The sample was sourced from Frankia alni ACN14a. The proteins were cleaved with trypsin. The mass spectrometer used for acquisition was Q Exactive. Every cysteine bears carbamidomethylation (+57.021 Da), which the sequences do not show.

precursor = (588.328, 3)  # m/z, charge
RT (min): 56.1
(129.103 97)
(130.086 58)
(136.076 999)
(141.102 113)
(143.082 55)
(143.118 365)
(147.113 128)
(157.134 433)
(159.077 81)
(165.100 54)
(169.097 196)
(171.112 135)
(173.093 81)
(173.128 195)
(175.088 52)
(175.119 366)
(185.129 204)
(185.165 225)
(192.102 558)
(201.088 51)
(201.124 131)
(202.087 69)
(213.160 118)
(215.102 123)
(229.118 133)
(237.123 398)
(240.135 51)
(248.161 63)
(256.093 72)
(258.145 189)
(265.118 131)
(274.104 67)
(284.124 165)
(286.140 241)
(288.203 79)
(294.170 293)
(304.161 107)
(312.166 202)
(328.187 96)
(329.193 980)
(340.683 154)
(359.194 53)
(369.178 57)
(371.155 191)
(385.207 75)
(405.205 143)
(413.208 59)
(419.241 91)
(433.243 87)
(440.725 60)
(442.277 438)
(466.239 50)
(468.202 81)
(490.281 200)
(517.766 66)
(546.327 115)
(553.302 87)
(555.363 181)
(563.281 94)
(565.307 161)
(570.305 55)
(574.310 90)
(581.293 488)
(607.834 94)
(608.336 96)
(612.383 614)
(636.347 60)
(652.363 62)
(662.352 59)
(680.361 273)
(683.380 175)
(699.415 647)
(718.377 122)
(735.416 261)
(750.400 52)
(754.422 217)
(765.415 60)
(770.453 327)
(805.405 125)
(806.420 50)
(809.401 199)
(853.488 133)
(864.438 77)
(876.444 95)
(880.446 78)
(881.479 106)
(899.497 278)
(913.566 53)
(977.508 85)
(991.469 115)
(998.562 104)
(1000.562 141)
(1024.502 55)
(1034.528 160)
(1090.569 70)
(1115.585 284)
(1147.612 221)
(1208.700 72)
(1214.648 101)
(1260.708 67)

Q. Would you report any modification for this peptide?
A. No modification to report.

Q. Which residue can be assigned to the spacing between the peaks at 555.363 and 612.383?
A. Measured gap 57.020 versus residue mass 57.021: a match to glycine (G).

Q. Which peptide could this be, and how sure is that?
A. ALPADSPLVEASGLIPGR [almost certain, 99%]

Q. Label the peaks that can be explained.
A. a2 157.134, y3^2 165.100, y1 175.119, b2 185.129, int(SGL-H2O) 240.135, int(ADS-H2O) 256.093, int(SGL) 258.145, int(ADS) 274.104, int(PAD) 284.124, y3-NH3 312.166, y3 329.193, int(PADS) 371.155, y4 442.277, y5 555.363, int(PADSPL) 581.293, y6 612.383, y7 699.415, b8 765.415, y8 770.453, y9-H2O 881.479, y9 899.497, y10 998.562, y12 1208.700

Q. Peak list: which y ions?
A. y1, y3, y4, y5, y6, y7, y8, y9, y10 and y12.